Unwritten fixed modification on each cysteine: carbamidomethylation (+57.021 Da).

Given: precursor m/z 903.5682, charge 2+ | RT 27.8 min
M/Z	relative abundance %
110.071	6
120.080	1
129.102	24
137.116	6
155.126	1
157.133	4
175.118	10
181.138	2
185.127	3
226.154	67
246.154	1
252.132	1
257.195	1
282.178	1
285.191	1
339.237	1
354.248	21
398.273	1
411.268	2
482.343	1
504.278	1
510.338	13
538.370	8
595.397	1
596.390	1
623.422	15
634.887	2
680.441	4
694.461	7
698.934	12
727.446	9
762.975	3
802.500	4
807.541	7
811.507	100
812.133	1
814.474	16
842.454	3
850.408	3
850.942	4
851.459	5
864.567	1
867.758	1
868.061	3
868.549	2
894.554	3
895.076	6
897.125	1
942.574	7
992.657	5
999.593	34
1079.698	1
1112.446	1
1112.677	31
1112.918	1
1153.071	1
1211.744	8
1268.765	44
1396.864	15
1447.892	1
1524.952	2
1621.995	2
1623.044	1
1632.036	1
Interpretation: ALPKKGVLGKSPLSALAR - firm, 99%
Mods: none
Monoisotopic mass: 1805.1251 Da
Precursor mass error: -1.8 ppm
Matched intensity: 85%
Annotated peaks: y1 175.118; y2 246.154; y7 727.446; y8 814.474; y9 942.574; y10 999.593; y11 1112.677; y12 1211.744; y13 1268.765; y13 2+ 634.887; y14 1396.864; y14 2+ 698.934; y15 1524.952; y15 2+ 762.975; y16 1621.995; y16 2+ 811.507; y17 2+ 868.061; b2 185.127; b3 282.178; b5 538.370; b6 595.397; b7 694.461; b8 807.541; b9 864.567; b10 992.657; b11 1079.698; b15 1447.892; b17 1632.036; y16-H2O 2+ 802.500; a2 157.133; p-H2O 2+ 894.554; PK internal 226.154; KK internal 257.195; KGV internal 285.191; LPK internal 339.237; PKK internal 354.248; KGVL internal 398.273; PKKG internal 411.268; PKKGV internal 510.338; PKKGVL internal 623.422

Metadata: This sample is of Homo sapiens origin. The study asks whether the androgen dihydrotestosterone changes the proteome of primary human proximal tubular epithelial cells, compared with estradiol and control treatment. Proteomes were quantified with a spike-in SILAC standard in 4 independent experiments, and each sample was fractionated before LC-MS. Fragmentation = HCD.